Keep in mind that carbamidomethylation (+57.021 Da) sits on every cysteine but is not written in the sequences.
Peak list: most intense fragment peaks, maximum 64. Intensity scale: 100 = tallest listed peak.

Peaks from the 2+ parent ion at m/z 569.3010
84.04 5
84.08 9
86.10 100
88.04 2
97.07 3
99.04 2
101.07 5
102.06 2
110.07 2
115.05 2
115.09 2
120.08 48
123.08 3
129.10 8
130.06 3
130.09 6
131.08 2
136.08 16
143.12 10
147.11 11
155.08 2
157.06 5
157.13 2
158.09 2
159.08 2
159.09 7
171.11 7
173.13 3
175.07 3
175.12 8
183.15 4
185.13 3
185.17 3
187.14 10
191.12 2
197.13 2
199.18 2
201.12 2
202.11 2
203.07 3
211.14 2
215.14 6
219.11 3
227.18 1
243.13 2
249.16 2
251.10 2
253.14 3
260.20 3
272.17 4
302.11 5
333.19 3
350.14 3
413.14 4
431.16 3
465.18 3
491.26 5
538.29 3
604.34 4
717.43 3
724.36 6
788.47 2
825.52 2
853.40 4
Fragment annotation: 147.11 -> y1+, 333.19 -> y2+, 491.26 -> y4+, 604.34 -> y5+, 717.43 -> y6+, 788.47 -> y7+, 203.07 -> b2+, 350.14 -> b3+, 129.10 -> y1-H2O+, 130.09 -> y1-NH3+, 175.07 -> a2+, 131.08 -> int. GT-CO, 143.12 -> int. IG-CO, 157.13 -> int. AL-CO, 159.08 -> int. GT, 171.11 -> int. IG, 185.13 -> int. AL, 191.12 -> int. FA-CO, 199.18 -> int. LI-CO, 219.11 -> int. FA, 227.18 -> int. LI, 84.08 -> imm K-NH3, 86.10 -> imm L/I, 88.04 -> imm D, 120.08 -> imm F, 159.09 -> imm W
Candidates:
#1 SDFALIGTWK (confidence 0.99)
Formula: C54H80N12O15 | Precursor mass error: +0.7 ppm | Cleavages seen: 7 of 9 | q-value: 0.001 | Protein: Dissimilatory sulfite reductase alpha subunit (CDV28_10159, A0A521G5H7) | Protein positions: 219-228 | Observed mass: 1136.587 Da | Residues whose order the peaks leave open: S1-D2, G7-T8

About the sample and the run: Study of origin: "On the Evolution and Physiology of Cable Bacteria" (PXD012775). The specimen is from Candidatus Electronema. Metaproteomics of freshwater sediment enriched in the cable bacterium Candidatus Electronema sp. GS, used to support genome-based models of sulfide oxidation, carbon fixation and long-distance electron transport. Lysate aliquots were solubilized in water or 20–100% formic acid to depolymerize resistant proteins before label-free proteomics. The sample: material: freshwater sediment enrichment lysate. Digested with trypsin. What were the spectra measured on? Q Exactive. Peaks come from MaxQuant's processed lists, in which most multiply charged fragments are given as 1+.